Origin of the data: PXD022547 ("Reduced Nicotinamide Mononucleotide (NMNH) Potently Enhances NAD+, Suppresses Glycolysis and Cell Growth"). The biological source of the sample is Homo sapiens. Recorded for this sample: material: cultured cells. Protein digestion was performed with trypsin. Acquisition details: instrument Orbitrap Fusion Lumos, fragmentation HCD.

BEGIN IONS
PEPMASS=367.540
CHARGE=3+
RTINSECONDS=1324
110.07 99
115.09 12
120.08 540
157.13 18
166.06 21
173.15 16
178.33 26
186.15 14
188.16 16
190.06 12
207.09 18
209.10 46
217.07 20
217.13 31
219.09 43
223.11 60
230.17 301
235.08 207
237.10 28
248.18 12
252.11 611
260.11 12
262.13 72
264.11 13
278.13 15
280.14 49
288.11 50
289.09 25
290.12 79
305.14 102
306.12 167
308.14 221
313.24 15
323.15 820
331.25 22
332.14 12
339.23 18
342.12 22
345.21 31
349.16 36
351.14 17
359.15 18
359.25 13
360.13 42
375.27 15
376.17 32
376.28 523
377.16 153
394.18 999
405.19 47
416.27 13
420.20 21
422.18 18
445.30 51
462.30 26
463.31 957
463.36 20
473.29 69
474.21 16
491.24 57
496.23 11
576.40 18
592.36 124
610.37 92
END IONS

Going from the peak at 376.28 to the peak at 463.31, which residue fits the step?
Gap of 87.03 observed, consistent with residue mass 87.03 for serine (S).

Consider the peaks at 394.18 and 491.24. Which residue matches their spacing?
A difference of 97.06 is observed; it matches proline (P), residue mass 97.05.

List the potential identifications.
NHAAPFSK[TMT6plex], probability 99%

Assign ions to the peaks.
imm. H: 110.07
imm. F: 120.08
internal-HA: 209.10
whole tag: 230.17
b2-NH3: 235.08
b2: 252.11
internal-HAA: 280.14
b3-H2O: 305.14
b3-NH3: 306.12
b3: 323.15
y4-H2O++: 345.21
y1-NH3: 359.25
b4-H2O: 376.17
y1: 376.28
b4-NH3: 377.16
b4: 394.18
y2-H2O: 445.30
y2: 463.31
b5-NH3: 474.21
b5: 491.24
y3-H2O: 592.36
y3: 610.37

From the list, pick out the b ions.
b2, b3, b4 and b5.

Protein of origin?
Heat shock protein 105 kDa (HSPH1, Q92598), residues 423 to 430; the same sequence is also encoded elsewhere (other genes: 1).

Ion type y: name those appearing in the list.
y1, y2 and y3.